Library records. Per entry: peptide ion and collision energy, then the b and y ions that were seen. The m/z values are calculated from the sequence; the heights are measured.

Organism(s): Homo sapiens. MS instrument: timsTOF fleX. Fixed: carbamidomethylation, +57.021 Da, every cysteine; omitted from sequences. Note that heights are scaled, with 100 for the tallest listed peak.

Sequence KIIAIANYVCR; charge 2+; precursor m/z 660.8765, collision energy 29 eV
539.3915;39 (b5)
711.3243;21 (y5)
782.3614;69 (y6)
895.4454;61 (y7)
966.4825;41 (y8)
1079.5667;100 (y9)

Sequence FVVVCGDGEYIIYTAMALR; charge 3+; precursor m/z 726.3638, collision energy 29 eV
346.2125;35 (b3)
445.2809;51 (b4)
561.3177;62 (y5)
662.3654;54 (y6)
825.4287;55 (y7)
938.5128;38 (y8)
963.4241;100 (b9)
965.9737;73 (y17++)
1126.4874;57 (b10)
1239.5714;36 (b11)
1352.6555;52 (b12)

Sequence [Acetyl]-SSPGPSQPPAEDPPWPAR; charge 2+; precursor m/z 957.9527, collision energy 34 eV
343.2088;61 (y3)
468.2089;20 (b5)
626.3409;61 (y5)
683.2995;55 (b7)
723.3937;65 (y6)
780.3522;56 (b8)
838.4206;32 (y7)
877.4050;49 (b9)
948.4421;46 (b10)
967.4632;31 (y8)
1077.4847;100 (b11)
1135.5531;36 (y10)
1192.5117;41 (b12)
1232.6058;87 (y11)
1360.6644;22 (y12)

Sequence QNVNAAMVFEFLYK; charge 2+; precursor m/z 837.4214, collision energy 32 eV
342.1772;63 (b3)
527.2573;56 (b5)
570.3286;71 (y4)
598.2944;45 (b6)
699.3712;56 (y5)
729.3348;46 (b7)
828.4033;100 (b8)
846.4396;33 (y6)
945.5081;59 (y7)
1076.5485;43 (y8)
1147.5856;43 (y9)
1218.6228;9 (y10)

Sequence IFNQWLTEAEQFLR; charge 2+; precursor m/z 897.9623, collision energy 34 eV
288.2030;35 (y2)
435.2714;32 (y3)
503.2613;38 (b4)
689.3406;39 (b5)
763.4097;25 (y6)
802.4246;35 (b6)
892.4523;52 (y7)
993.5000;43 (y8)
1106.5841;100 (y9)
1507.7216;51 (b12)

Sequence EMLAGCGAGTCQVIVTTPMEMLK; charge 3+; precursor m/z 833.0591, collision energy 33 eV
374.1744;100 (b3)
445.2115;55 (b4)
502.2330;55 (b5)
662.2637;80 (b6)
719.2851;88 (b7)
748.3732;85 (y6)
790.3222;45 (b8)
825.9168;96 (y14++)
849.4209;49 (y7)
854.4276;80 (y15++)
950.4686;100 (y8)
1049.5370;80 (y9)
1108.4220;11 (b11)
1162.6210;86 (y10)
1236.4806;31 (b12)
1335.5490;26 (b13)
1448.6331;42 (b14)

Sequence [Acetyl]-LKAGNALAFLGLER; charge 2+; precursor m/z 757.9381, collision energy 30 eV
526.2984;100 (b5)
587.3511;84 (y5)
597.3355;71 (b6)
734.4196;27 (y6)
781.4567;16 (b8)
918.5407;24 (y8)
928.5251;36 (b9)
989.5778;51 (y9)

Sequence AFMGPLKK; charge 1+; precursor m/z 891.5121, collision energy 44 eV
388.2918;34 (y3)
485.3446;33 (y4)
504.2275;30 (b5)
542.3661;100 (y5)
617.3116;29 (b6)
673.4066;38 (y6)
745.4066;30 (b7)
820.4750;17 (y7)

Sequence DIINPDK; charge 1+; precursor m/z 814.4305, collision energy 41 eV
229.1183;38 (b2)
342.2024;94 (b3)
473.2354;100 (y4)
586.3195;56 (y5)
668.3250;43 (b6)

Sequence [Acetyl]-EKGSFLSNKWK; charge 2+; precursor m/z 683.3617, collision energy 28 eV
357.1768;71 (b3)
444.2089;100 (b4)
591.2773;87 (b5)
662.3621;52 (y5)
704.3614;71 (b6)
775.4461;76 (y6)
922.5145;60 (y7)
1009.5466;70 (y8)

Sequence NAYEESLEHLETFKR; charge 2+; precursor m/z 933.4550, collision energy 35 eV
450.2823;91 (y3)
607.2358;46 (b5)
793.4567;75 (y6)
807.3519;14 (b7)
930.5156;65 (y7)
1315.5801;100 (b11)